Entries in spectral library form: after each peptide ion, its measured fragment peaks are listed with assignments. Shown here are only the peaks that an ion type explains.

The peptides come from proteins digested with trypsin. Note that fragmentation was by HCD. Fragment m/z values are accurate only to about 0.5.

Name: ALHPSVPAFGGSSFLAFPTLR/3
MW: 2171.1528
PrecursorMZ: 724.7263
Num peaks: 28
175.07 200 y1
185.10 82 b2
322.26 315 b3
486.33 665 y4
487.29 230 y4 iso1
489.26 90 b10^2+
506.34 67 b5
587.34 345 b6-18
588.38 145 b6-18 iso1
604.99 77 b13^2+
605.42 435 b6
606.30 220 b6 iso1
633.41 516 y5
634.38 211 y5 iso1
704.52 999 y6
705.46 504 y6 iso1
773.49 419 b8
774.48 216 b8 iso1
817.60 779 y7
818.60 463 y7 iso1
920.52 147 b9
921.62 93 b9 iso1
964.69 316 y8
965.50 130 y8 iso1
1034.60 91 b11
1103.61 78 b12-18
1208.62 91 b13
1252.76 83 y12
Match confidence: firm